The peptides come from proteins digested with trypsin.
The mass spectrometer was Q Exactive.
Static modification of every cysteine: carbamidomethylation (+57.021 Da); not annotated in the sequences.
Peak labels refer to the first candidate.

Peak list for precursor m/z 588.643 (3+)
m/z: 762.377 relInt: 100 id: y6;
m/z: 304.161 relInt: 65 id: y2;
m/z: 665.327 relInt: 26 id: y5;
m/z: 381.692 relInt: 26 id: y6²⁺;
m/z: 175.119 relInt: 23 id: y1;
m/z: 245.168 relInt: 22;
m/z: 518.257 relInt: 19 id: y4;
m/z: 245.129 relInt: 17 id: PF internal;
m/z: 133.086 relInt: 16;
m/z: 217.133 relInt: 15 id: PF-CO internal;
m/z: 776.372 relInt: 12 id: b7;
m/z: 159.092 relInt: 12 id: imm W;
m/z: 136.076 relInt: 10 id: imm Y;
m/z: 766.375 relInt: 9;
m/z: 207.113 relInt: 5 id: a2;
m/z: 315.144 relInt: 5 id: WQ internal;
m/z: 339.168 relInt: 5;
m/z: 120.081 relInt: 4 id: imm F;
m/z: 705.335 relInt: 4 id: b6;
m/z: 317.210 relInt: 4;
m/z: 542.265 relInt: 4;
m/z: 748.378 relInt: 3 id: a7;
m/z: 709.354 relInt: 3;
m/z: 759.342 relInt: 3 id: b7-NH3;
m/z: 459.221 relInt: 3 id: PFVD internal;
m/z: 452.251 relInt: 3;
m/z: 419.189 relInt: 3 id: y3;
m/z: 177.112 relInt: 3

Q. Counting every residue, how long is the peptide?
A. 15 residues in total.

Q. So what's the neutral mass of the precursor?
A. 1762.907 Da, where the mass equals 3 times (m/z − 1.00728).

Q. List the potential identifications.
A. YAWQGVALLPFVDER - 0.99

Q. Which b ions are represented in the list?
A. b6 and b7.

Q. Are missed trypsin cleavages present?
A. None present.